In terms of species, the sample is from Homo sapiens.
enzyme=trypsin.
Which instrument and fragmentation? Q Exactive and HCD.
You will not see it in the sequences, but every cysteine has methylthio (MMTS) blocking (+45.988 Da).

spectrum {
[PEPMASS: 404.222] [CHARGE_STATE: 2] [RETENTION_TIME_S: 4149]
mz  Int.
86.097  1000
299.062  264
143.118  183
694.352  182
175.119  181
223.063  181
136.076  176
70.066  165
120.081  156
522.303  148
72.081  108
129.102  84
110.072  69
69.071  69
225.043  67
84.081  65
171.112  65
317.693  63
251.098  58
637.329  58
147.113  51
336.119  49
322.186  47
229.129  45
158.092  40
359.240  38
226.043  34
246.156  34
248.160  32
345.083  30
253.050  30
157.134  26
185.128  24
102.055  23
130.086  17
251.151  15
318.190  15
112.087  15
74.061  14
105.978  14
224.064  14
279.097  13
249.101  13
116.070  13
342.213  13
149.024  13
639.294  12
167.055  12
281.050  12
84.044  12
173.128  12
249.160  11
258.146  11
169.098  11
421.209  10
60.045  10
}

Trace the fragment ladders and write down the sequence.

The precursor m/z of 404.222 at charge 2+ translates to a neutral mass of 806.429 Da.

Take water plus a proton (19.018) as the start and read the y series from the C-terminus:
y1 175.119: +156.101 = R
y2 246.156: +71.037 = A
y3 359.240: +113.084 = L/I
y4 522.303: +163.063 = Y
y5 637.329: +115.026 = D
y6 694.352: +57.023 = G
Subtract the last y ion from the whole peptide (MH+): 113.08 = L/I

Matched to IGDYLAR, 806.429 Da calc. Telling L from I takes more than these masses.

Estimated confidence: confident
Fragment annotation: {"175.119": "y1", "246.156": "y2", "359.240": "y3", "522.303": "y4", "637.329": "y5", "694.352": "y6", "171.112": "b2", "158.092": "y1-NH3", "229.129": "y2-NH3", "342.213": "y3-NH3", "143.118": "a2", "258.146": "a3", "157.134": "internal LA-CO", "185.128": "internal LA", "279.097": "internal DY", "336.119": "internal GDY", "86.097": "immonium L/I", "112.087": "immonium R-NH3", "136.076": "immonium Y"}